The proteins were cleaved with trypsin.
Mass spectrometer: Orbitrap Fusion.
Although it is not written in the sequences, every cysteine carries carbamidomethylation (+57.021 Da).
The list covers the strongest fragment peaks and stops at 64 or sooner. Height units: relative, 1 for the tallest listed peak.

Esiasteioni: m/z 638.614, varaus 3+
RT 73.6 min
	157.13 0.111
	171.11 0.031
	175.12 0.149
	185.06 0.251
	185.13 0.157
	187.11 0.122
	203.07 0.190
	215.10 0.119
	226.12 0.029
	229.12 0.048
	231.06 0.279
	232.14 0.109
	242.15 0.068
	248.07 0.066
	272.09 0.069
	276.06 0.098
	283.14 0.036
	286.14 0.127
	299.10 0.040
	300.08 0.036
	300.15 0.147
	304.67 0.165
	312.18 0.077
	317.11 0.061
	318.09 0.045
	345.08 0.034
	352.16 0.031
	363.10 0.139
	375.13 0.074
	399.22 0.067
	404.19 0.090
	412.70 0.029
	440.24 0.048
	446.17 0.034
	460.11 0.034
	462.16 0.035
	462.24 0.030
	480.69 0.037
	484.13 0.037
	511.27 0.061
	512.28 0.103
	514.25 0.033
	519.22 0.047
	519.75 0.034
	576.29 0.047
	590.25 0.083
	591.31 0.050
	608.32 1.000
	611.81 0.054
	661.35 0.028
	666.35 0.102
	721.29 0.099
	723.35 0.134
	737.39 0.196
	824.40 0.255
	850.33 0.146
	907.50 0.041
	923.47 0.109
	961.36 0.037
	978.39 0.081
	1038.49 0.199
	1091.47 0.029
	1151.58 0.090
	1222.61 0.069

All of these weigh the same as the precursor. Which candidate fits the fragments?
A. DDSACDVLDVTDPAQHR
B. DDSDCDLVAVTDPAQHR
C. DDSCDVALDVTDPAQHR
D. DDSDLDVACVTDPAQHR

Option C: DDSCDVALDVTDPAQHR. Matching b and y ions: 17 for A, 14 for B, 20 for C and 13 for D.

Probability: 99%
What each peak is:
m/z 157.13: int(AL-28)
m/z 171.11: int(VA)
m/z 175.12: y(1)
m/z 185.13: int(AL)
m/z 187.11: int(DV-28)
m/z 203.07: a(2)
m/z 215.10: int(DV)
m/z 229.12: int(LD)
m/z 231.06: b(2)
m/z 248.07: int(SC)
m/z 276.06: int(CD)
m/z 286.14: int(DVA)
m/z 300.08: b(3)-18
m/z 300.15: int(ALD)
m/z 304.67: y(5)^2+
m/z 312.18: y(2)
m/z 318.09: b(3)
m/z 345.08: int(DSC-18)
m/z 363.10: int(DSC)
m/z 375.13: int(CDV)
m/z 399.22: int(DVAL)
m/z 404.19: y(7)-17^2+
m/z 412.70: y(7)^2+
m/z 440.24: y(3)
m/z 446.17: int(CDVA)
m/z 460.11: b(4)-18
m/z 462.16: int(SCDV)
m/z 462.24: y(8)^2+
m/z 511.27: y(4)
m/z 519.75: y(9)^2+
m/z 576.29: y(10)^2+
m/z 608.32: y(5)
m/z 611.81: y(11)^2+
m/z 661.35: y(12)^2+
m/z 723.35: y(6)
m/z 824.40: y(7)
m/z 923.47: y(8)
m/z 1038.49: y(9)
m/z 1151.58: y(10)
m/z 1222.61: y(11)